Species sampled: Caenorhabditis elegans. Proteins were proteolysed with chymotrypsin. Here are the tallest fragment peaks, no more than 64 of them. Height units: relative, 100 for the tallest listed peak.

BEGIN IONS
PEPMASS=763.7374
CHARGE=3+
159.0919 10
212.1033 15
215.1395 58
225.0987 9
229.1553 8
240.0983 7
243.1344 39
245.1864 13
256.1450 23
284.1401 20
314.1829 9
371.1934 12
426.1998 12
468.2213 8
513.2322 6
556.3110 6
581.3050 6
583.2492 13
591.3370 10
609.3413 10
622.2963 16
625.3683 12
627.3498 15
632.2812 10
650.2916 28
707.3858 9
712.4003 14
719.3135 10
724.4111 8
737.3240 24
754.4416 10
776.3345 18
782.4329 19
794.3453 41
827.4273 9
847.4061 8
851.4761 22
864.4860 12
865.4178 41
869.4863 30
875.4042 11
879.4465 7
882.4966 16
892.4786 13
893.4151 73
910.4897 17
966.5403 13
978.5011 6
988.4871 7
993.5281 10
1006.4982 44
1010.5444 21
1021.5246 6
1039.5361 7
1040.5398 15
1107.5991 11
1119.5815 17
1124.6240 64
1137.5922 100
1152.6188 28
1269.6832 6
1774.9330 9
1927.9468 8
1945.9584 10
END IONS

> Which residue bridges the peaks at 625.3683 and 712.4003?
The gap equals 87.0320 and corresponds to serine (S), which has a residue mass of 87.0320.

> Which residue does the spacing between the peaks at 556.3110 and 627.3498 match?
Observed difference: 71.0388. Matching residue: alanine (A). Residue mass: 71.0371.

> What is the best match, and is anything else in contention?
{"LEQGKAKNPWPNVDSHSGVLL": 0.99}

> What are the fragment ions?
y2: 245.1864
y6: 625.3683
y7: 712.4003
y8: 827.4273
y10: 1040.5398
y11: 1137.5922
b2: 243.1344
b3: 371.1934
b5: 556.3110
b6: 627.3498
b8: 869.4863
b9: 966.5403
b10: 1152.6188
b18: 1945.9584
y11-H2O: 1119.5815
b6-H2O: 609.3413
b8-H2O: 851.4761
b18-H2O: 1927.9468
a2: 215.1395
a10: 1124.6240
int. QGK: 314.1829
int. PNVD: 426.1998
int. PNVDS: 513.2322
int. PNVDSH: 650.2916
imm. W: 159.0919

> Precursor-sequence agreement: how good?
By calculation the m/z is 763.7377, which means an error of -0.4 ppm.

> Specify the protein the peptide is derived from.
Probable citrate synthase, mitochondrial (cts-1, P34575), residues 391 to 411.